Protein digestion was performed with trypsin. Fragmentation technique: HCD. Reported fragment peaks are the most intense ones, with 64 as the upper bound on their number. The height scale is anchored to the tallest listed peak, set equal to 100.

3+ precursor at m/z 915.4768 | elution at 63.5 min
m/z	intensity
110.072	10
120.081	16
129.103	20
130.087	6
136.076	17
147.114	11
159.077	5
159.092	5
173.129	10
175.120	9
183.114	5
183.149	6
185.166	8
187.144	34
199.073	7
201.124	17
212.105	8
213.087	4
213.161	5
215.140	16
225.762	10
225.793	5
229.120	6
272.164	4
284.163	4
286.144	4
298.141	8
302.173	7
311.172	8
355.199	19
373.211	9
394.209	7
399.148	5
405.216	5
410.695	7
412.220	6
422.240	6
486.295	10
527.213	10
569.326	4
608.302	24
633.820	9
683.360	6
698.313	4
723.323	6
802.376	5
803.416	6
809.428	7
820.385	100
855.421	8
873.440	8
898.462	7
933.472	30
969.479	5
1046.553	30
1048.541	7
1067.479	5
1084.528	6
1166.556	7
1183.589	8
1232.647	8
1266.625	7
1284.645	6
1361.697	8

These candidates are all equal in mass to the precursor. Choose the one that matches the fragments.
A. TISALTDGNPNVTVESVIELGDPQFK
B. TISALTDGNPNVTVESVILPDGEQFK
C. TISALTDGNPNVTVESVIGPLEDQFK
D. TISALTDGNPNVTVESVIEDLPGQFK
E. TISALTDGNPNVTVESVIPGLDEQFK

Candidate B. The b and y ions that match come to 14 for A, 18 for B, 14 for C, 14 for D and 14 for E.

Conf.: 0.90
Fragment annotation:
147.114 y1
422.240 y3
608.302 y5
723.323 y6
820.385 y7
410.695 y7^2
933.472 y8
1046.553 y9
1232.647 y11
1361.697 y12
215.140 b2
302.173 b3
373.211 b4
486.295 b5
873.440 b9
1084.528 b11
1183.589 b12
1284.645 b13
129.103 y1-H2O
130.087 y1-NH3
405.216 y3-NH3
802.376 y7-H2O
284.163 b3-H2O
355.199 b4-H2O
569.326 b6-H2O
855.421 b9-H2O
1067.479 b11-NH3
1166.556 b12-NH3
1266.625 b13-H2O
187.144 a2
159.077 internal SA
173.129 internal IS-CO
183.114 internal IS-H2O
185.166 internal VI-CO
201.124 internal IS
212.105 internal NP
213.087 internal PD
213.161 internal VI
229.120 internal VE
311.172 internal PNV
399.148 internal PDGE
412.220 internal PNVT
527.213 internal PDGEQ
120.081 Imm-F